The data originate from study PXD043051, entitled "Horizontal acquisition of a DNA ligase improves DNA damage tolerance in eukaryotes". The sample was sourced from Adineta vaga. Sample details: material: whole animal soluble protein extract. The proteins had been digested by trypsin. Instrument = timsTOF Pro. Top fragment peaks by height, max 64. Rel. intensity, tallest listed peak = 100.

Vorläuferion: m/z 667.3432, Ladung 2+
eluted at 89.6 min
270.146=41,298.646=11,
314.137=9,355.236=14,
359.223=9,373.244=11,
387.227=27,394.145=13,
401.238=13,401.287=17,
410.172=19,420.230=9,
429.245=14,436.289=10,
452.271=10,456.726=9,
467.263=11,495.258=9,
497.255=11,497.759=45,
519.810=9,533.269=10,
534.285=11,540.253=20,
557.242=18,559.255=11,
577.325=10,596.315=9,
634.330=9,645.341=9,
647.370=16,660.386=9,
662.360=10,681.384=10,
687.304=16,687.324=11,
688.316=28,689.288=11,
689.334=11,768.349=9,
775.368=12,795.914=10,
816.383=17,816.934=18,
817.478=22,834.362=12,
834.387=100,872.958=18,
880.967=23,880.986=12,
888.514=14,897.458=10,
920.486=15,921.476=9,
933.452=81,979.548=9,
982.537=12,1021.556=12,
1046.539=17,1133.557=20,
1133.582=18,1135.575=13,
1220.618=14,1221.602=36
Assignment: LSSLVFFFDMK
Conf.: 0.99
PTMs: none
Formula: C65H96N12O16S
Calculated monoisotopic mass: 1332.6788 Da
Backbone bonds with an ion: 7 of 10
Termini: one end was not made by the enzyme
Marked peaks:
270.146=41 [b3-H2O],298.646=11 [unassigned],
314.137=9 [unassigned],355.236=14 [unassigned],
359.223=9 [unassigned],373.244=11 [a4],
387.227=27 [int SSLV],394.145=13 [int FDM],
401.238=13 [b4],401.287=17 [unassigned],
410.172=19 [int FFD],420.230=9 [unassigned],
429.245=14 [unassigned],436.289=10 [unassigned],
452.271=10 [unassigned],456.726=9 [unassigned],
467.263=11 [unassigned],495.258=9 [unassigned],
497.255=11 [unassigned],497.759=45 [unassigned],
519.810=9 [unassigned],533.269=10 [unassigned],
534.285=11 [unassigned],540.253=20 [y4],
557.242=18 [int FFFD],559.255=11 [unassigned],
577.325=10 [unassigned],596.315=9 [unassigned],
634.330=9 [unassigned],645.341=9 [unassigned],
647.370=16 [b6],660.386=9 [unassigned],
662.360=10 [unassigned],681.384=10 [unassigned],
687.304=16 [unassigned],687.324=11 [y5],
688.316=28 [unassigned],689.288=11 [unassigned],
689.334=11 [unassigned],768.349=9 [unassigned],
775.368=12 [unassigned],795.914=10 [unassigned],
816.383=17 [y6-H2O],816.934=18 [unassigned],
817.478=22 [unassigned],834.362=12 [unassigned],
834.387=100 [y6],872.958=18 [unassigned],
880.967=23 [unassigned],880.986=12 [unassigned],
888.514=14 [unassigned],897.458=10 [unassigned],
920.486=15 [unassigned],921.476=9 [unassigned],
933.452=81 [y7],979.548=9 [unassigned],
982.537=12 [unassigned],1021.556=12 [unassigned],
1046.539=17 [y8],1133.557=20 [unassigned],
1133.582=18 [y9],1135.575=13 [unassigned],
1220.618=14 [y10],1221.602=36 [unassigned]